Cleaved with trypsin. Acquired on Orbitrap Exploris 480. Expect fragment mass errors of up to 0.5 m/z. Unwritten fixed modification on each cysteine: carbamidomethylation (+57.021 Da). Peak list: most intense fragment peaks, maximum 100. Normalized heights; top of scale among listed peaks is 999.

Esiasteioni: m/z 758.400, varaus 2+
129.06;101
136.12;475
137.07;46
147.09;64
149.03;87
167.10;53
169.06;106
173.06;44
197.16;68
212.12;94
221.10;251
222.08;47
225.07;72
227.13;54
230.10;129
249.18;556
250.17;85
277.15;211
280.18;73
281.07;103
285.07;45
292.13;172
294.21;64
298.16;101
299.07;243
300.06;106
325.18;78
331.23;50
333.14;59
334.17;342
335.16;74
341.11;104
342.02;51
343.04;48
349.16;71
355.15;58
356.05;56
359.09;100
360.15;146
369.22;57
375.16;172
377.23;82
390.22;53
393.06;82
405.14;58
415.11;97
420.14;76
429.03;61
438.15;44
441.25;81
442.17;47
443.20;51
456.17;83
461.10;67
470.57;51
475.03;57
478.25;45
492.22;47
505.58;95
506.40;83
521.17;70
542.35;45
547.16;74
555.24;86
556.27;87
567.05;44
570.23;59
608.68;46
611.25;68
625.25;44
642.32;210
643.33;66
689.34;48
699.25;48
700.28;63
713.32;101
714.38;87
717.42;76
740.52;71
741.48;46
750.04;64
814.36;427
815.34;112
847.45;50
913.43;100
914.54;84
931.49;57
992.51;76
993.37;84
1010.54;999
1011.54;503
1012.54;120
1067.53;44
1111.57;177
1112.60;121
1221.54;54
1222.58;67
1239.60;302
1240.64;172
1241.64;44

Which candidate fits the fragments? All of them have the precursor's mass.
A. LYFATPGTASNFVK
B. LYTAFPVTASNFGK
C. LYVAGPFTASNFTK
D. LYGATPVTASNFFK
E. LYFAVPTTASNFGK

D, which is LYGATPVTASNFFK.

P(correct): 99%
What each peak is:
* 147.09 = y1
* 294.21 = y2
* 441.25 = y3
* 555.24 = y4
* 642.32 = y5
* 713.32 = y6
* 814.36 = y7
* 913.43 = y8
* 1010.54 = y9
* 1111.57 = y10
* 556.27 = y10^2
* 1239.60 = y12
* 277.15 = b2
* 334.17 = b3
* 405.14 = b4
* 129.06 = y1-H2O
* 625.25 = y5-NH3
* 992.51 = y9-H2O
* 1221.54 = y12-H2O
* 249.18 = a2
* 377.23 = a4
* 478.25 = a5
* 136.12 = imm(Y)
* 643.33 = y5 13C
* 815.34 = y7 13C
* 1011.54 = y9 13C
* 1112.60 = y10 13C
* 1240.64 = y12 13C